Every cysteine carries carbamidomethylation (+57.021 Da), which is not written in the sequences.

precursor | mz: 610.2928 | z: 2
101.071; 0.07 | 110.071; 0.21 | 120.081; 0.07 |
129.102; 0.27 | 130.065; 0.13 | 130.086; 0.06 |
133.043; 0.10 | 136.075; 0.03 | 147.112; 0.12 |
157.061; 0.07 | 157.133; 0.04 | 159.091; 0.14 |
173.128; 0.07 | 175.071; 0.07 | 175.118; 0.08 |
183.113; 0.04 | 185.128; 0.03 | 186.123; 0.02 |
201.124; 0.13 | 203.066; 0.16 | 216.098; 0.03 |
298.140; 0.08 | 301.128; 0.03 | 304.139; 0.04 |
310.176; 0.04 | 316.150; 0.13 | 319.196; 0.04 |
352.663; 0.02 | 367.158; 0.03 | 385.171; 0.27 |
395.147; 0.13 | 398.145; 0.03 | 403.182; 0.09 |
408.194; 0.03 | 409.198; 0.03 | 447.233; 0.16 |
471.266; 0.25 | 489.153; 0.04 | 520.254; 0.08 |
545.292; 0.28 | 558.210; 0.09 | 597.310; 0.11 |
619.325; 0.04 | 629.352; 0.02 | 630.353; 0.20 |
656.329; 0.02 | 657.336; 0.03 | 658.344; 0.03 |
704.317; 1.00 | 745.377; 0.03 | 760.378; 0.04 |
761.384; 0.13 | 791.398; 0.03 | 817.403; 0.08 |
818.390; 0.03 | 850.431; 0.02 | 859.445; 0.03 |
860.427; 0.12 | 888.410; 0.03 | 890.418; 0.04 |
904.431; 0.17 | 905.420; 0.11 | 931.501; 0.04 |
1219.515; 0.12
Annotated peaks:
147.112,y(1)+ +K
310.176,y(2)+ +Y
447.233,y(3)+ +H
704.317,y(5)+ +PC
352.663,y(5)++
817.403,y(6)+ +I
904.431,y(7)+ +S
203.066,b(2)+ +SD
316.150,b(3)+ +I
403.182,b(4)+ +S
129.102,y(1)-H2O+
130.086,y(1)-NH3+
298.140,b(3)-H2O+
385.171,b(4)-H2O+
175.071,a(2)+
173.128,int. IS-CO
183.113,int. IS-H2O
201.124,int. IS
301.128,int. HY
395.147,int. PCH
558.210,int. PCHY
110.071,immonium H
133.043,immonium C(cam)
136.075,immonium Y
Assignment: SDISIPCHYK (prob. 99%)
Modifications: only the fixed ones
Elemental formula: C53H82N14O17S
Explained intensity: 56%
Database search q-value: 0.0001

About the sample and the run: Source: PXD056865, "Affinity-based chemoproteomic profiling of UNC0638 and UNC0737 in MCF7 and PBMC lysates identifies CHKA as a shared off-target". The sample analysed here came from Homo sapiens. Sample conditions: strain: peripheral blood mononuclear cells; material: whole cell lysate; extract: affinity pull-down on immobilised UNC0965 (biotinylated UNC0638). Proteins were digested with trypsin. Instrument: Q Exactive. The peak lists were processed by MaxQuant, which moves fragments of known charge to their 1+ m/z.